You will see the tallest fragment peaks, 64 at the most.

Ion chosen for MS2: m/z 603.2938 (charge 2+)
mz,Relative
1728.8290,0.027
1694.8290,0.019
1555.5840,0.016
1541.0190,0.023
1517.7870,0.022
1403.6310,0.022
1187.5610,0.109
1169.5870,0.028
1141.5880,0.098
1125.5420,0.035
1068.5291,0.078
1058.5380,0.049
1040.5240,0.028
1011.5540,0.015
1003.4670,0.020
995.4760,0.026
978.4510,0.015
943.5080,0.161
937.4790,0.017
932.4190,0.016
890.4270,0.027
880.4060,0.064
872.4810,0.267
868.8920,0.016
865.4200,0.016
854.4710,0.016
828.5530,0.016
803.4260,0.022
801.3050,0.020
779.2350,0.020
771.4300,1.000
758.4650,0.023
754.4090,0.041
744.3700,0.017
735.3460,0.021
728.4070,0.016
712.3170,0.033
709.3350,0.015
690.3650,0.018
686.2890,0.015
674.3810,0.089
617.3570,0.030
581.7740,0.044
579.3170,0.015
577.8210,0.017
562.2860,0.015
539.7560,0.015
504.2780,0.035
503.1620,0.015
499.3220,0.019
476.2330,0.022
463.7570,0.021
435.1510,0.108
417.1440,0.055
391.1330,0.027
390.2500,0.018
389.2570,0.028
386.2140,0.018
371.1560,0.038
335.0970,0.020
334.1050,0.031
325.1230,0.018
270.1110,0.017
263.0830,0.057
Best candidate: M[Oxidation]DATPGIDLTR [0.99]
Elemental formula: C49H84N14O19S
Mass error: -2.3 ppm
Protein's organism: Homo sapiens
Precursor neutral mass: 1204.573 Da
Termini: one end was not made by the enzyme
Order taken from the database: L9-R11
Annotated peaks: 771.4300 (y7); 872.4810 (y8); 943.5080 (y9); 435.1510 (b4); 674.3810 (y6); 417.1440 (b4-H2O); 1058.5380 (y10); 754.4090 (y7-NH3); 371.1560 (b4-CH4SO); 504.2780 (y4); 334.1050 (b3); 617.3570 (y5); 389.2570 (y3); 1040.5240 (y10-H2O); 463.7570 (y9-NH3²⁺); 386.2140 (y7²⁺); 854.4710 (y8-H2O)

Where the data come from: The sample material stems from Homo sapiens. Experimental condition: material: esophageal biopsy. The proteins had been digested by trypsin. The mass spectrometer used for acquisition was timsTOF Pro 2.